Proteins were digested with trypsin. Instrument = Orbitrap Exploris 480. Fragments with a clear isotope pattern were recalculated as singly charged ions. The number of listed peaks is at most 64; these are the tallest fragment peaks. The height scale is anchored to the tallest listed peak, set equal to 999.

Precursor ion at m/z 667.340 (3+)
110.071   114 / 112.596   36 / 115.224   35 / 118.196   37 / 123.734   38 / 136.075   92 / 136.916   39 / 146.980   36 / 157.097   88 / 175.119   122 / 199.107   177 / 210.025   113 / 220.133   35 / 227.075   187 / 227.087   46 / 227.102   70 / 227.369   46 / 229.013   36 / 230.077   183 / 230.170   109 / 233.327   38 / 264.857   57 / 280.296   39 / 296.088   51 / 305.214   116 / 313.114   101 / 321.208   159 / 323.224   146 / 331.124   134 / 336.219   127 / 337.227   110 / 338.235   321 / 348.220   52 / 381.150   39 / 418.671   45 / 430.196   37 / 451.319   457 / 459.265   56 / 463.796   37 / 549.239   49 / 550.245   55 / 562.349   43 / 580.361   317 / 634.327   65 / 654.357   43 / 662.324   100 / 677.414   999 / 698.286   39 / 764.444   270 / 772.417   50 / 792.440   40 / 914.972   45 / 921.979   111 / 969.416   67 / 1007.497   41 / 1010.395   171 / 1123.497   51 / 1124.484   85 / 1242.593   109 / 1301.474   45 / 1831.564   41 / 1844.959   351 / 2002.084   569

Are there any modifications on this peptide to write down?
Yes. On the peptide: a TMTpro tag on K15.

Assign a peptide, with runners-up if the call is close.
DNTMPAHENLLSPEK(+304.21)
Est. probability: 99%
Runners-up: none

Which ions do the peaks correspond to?
immonium H	110.071
b2	230.077
intact tag	305.214
b3-H2O	313.114
b3	331.124
internal-HEN	381.150
y1	451.319
internal-PAHEN	549.239
y2-H2O	562.349
y2	580.361
internal-PAHENL	662.324
y3	677.414
y4	764.444
b9	1010.395